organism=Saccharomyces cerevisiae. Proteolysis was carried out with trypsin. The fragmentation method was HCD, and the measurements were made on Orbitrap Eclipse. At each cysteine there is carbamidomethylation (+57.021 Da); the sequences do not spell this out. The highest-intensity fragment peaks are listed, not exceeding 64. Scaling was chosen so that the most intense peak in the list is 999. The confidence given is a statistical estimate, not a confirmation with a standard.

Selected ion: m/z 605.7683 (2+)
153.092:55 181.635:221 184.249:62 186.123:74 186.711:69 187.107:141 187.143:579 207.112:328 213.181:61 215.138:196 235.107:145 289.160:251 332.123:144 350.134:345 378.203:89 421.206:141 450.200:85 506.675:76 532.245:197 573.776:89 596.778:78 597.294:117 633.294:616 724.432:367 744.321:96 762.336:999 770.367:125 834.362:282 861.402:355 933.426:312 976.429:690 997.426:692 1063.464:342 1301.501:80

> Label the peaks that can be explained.
y7 762.336, y9 976.429, y6 633.294, y8 861.402, b3 350.134, y10 1063.464, a2 207.112, y3 289.160, y5 532.245, b2 235.107, b3-H2O 332.123, y7-H2O 744.321

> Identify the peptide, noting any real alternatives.
FSDVETQDGGR (prob. 0.99)